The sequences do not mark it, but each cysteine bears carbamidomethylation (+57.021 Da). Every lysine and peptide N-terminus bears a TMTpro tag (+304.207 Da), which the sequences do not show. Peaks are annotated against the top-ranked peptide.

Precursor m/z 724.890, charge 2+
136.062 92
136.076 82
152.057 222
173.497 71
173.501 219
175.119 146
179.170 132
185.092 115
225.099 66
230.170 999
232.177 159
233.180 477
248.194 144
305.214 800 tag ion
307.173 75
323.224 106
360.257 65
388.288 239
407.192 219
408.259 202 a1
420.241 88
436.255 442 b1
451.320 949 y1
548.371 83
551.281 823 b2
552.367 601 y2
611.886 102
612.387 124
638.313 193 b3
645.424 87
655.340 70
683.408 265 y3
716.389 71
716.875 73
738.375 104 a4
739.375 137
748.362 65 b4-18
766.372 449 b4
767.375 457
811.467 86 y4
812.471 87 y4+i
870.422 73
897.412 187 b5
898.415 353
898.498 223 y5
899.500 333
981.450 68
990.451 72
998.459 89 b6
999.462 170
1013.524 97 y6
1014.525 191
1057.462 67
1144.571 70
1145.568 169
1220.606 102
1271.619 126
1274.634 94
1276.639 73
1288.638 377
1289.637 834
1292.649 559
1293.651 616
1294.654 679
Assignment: MDSQMTK [very high]
Mods: only the fixed ones
Chemical formula: C48[13C]14H107N11[15N]4O19S2
Cleavages seen: 6 of 6
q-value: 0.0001
From protein: Syntaxin-1B (Stx1b, P61265)
Order taken from the database: none

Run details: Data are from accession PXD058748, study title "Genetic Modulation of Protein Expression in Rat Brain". The biological material was derived from Rattus norvegicus. Sample details: material: whole brain. The digestion used trypsin. Fragment spectra were generated by HCD and measured on Orbitrap Fusion.